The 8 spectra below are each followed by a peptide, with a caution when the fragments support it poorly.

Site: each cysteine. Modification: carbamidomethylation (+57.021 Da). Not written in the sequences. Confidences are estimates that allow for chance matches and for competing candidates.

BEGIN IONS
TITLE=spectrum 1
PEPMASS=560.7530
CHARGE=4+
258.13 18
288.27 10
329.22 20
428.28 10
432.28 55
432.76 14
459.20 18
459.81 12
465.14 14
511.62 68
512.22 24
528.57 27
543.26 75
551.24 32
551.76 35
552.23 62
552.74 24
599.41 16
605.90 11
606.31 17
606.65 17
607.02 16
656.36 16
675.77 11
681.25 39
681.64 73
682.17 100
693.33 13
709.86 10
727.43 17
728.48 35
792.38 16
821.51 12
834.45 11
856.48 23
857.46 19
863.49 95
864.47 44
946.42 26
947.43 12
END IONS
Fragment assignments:
b11-H2O(2+) or y5-NH3: 543.26
b11(2+): 552.23
y13(2+) or b7: 728.48
y16(2+): 863.49
Interpretation: DGPMNVNGNFGSEPTYLANDK
Chance of being right: 60%
Other contenders: none found

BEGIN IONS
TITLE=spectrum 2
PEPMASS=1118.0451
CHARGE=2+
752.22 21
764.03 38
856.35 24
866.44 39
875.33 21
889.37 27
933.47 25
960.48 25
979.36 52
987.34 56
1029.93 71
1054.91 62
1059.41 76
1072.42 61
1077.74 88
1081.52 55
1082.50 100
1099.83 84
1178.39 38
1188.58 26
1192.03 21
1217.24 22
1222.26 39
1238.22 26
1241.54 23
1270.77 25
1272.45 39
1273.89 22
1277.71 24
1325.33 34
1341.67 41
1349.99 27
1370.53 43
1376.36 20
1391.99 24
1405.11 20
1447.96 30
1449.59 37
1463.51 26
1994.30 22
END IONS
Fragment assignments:
y6: 752.22
y8: 866.44
y9: 979.36
y13: 1449.59
Interpretation: ELDSLDLNNLELGGLNMDFL
Chance of being right: 60%
Other contenders: none found

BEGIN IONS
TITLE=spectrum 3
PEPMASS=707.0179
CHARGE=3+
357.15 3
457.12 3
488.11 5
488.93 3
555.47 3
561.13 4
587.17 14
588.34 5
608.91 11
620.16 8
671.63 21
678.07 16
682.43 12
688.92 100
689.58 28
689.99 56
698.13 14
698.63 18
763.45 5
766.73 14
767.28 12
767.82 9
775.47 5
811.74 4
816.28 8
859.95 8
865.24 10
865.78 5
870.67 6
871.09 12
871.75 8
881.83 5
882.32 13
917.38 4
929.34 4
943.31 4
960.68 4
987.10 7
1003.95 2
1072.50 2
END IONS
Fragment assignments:
b4: 357.15
b5: 488.11
b6: 587.17
b6 iso1: 588.34
y13(2+): 766.73
y14(2+): 816.28
b16(2+): 865.24
y15(2+): 882.32
y16(2+): 917.38
b9: 943.31
y8: 960.68
b18(2+): 987.10
y9-NH3: 1072.50
Interpretation: GDLAMVDQISENNLEVMLK
Chance of being right: 90%
Other contenders: none found

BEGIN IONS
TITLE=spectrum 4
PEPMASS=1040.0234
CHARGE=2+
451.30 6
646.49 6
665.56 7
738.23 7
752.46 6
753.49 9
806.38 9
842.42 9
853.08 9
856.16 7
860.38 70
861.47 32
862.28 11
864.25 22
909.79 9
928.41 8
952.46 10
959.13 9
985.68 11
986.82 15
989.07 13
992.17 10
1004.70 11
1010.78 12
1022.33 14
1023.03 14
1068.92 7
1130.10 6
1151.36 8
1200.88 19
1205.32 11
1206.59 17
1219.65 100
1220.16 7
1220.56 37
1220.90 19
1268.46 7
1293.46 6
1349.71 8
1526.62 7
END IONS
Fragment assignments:
y3: 451.30
y6: 752.46
b8-H2O: 842.42
b8: 860.38
b8 iso1: 861.47
y16(2+): 928.41
y10: 1219.65
Interpretation: (pyro)-QLSSFSNIPQLETSLFER
Chance of being right: 60%
Other contenders: none found

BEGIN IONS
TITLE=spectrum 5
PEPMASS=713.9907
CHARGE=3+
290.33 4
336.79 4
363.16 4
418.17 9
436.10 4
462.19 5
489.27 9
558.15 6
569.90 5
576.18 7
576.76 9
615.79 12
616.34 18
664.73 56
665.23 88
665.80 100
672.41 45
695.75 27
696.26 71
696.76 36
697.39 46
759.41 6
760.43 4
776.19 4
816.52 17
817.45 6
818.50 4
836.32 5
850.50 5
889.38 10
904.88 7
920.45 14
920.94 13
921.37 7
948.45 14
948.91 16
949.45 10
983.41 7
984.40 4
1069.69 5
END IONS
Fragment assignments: nothing assigned
Interpretation: not identified

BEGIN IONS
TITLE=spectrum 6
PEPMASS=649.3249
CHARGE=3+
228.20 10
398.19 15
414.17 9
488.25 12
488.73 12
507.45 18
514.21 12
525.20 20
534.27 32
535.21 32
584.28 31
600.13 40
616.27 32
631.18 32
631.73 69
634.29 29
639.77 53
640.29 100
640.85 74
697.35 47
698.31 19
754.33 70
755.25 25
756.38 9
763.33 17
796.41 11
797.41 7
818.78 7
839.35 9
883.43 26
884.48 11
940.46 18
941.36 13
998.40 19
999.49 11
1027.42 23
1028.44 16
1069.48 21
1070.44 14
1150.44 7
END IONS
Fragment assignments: nothing assigned
Interpretation: no reliable match

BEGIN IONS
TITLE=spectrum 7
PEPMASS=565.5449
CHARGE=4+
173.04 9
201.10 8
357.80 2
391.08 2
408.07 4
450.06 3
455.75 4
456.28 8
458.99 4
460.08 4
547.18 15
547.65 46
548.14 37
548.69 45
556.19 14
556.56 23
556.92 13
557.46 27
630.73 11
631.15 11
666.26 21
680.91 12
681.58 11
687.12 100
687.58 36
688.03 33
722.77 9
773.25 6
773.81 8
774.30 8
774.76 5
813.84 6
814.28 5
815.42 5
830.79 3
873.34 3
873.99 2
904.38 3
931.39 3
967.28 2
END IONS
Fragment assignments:
a2: 173.04
b2: 201.10
b9-H2O(2+): 455.75
y9(2+): 631.15
y10(2+): 666.26
y17(3+): 687.12
y11(2+): 722.77
y12(2+): 773.81
b8: 815.42
y14(2+): 873.34
Interpretation: TVSLLSLTIAYQMHYPEHR
Chance of being right: 90%
Other contenders: none found

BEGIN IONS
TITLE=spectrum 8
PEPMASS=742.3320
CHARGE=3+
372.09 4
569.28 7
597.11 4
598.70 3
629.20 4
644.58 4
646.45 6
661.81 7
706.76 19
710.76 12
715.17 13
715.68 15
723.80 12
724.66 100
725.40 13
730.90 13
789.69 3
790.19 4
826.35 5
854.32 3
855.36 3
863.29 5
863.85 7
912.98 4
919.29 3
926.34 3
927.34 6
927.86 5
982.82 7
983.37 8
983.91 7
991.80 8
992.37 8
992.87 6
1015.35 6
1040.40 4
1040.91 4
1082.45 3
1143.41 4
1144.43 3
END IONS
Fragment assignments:
b3: 372.09
y5: 569.28
b5: 629.20
y7: 826.35
y14(2+): 863.29
y15(2+): 927.34
y16(2+): 992.37
b8: 1015.35
y9: 1082.45
b9: 1143.41
b9 iso1: 1144.43
Interpretation: NQEKEQEEQQQQEGHNNK
Chance of being right: 99%
Other contenders: none found

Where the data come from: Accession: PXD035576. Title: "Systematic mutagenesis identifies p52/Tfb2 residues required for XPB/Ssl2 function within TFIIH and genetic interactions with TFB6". Taxonomy: Saccharomyces cerevisiae. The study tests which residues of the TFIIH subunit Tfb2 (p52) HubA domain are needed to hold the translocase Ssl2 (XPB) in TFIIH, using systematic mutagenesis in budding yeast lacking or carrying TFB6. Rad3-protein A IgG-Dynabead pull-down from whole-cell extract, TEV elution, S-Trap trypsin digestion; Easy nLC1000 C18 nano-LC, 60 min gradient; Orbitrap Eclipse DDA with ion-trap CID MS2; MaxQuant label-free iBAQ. Protease for the digest: trypsin. Data were collected on Orbitrap Eclipse. MS2 resolution: low (0.5 m/z tolerance).